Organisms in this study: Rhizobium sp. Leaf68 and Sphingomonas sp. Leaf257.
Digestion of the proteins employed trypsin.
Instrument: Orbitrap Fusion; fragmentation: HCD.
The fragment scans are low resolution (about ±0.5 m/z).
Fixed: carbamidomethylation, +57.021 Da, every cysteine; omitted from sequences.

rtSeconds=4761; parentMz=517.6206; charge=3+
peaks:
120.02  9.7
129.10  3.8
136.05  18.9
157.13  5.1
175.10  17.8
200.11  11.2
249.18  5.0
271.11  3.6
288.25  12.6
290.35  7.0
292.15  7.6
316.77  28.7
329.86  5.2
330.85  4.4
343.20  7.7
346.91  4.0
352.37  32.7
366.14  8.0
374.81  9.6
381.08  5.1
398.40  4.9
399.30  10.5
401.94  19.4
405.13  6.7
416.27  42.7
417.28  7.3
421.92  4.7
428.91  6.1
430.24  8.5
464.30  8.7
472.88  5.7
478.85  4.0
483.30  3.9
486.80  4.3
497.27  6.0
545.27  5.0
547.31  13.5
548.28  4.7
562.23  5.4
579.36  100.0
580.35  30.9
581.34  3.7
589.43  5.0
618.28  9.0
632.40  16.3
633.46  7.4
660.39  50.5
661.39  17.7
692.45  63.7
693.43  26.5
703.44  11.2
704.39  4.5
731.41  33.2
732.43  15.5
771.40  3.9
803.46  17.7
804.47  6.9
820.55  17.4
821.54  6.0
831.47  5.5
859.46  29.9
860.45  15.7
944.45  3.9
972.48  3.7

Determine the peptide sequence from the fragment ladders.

The precursor's neutral mass is 1549.840 Da, given m/z 517.6206 and charge 3+.

y series, C-terminal end first, starting from the mass of water plus a proton (19.018):
y1 175.10: +156.08 = R
y2 288.25: +113.15 = L/I
y3 416.27: +128.02 = K/Q
y4 579.36: +163.09 = Y
y5 692.45: +113.09 = L/I
y6 820.55: +128.10 = K/Q
Remainder from the last y ion to MH+: 730.30 = residues not identified by this step

b series from the N-terminal end, starting value H+ (1.007):
b? 343.20: +342.19 = a gap that could be R + W
b? 547.31: +204.11 = a gap that could be F + G, or G + M(+15.99)
b? 660.39: +113.08 = L/I
b? 731.41: +71.02 = A
b? 859.46: +128.05 = K/Q
b? 972.48: +113.02 = L/I

Result: (342.19 Da)(204.11 Da)LA(K/Q)LY(K/Q)LR, incomplete where a mass is shown. Leu and Ile weigh the same, so both are written L.

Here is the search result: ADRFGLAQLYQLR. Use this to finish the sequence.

342.19 = ADR (calculated 342.165)
204.11 = FG (calculated 204.090)
Calculated mass 1549.837 Da; observed 1549.840 Da.

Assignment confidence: 99%
Marked peaks:
- imm(F), 120.02
- imm(Y), 136.05
- y1-H2O, 157.13
- y1, 175.10
- y2, 288.25
- y4^2+, 290.35
- b3, 343.20
- y5^2+, 346.91
- b7^2+, 366.14
- y3-NH3, 399.30
- y3, 416.27
- y3 M+1, 417.28
- b8^2+, 430.24
- b9^2+, 486.80
- b5, 547.31
- b5 M+1, 548.28
- y4, 579.36
- y4 M+1, 580.35
- b11^2+, 632.40
- b6, 660.39
- b6 M+1, 661.39
- y5, 692.45
- y5 M+1, 693.43
- b7, 731.41
- b7 M+1, 732.43
- y6-NH3, 803.46
- y6-NH3 M+1, 804.47
- y6, 820.55
- y6 M+1, 821.54
- b8, 859.46
- b8 M+1, 860.45
- b9, 972.48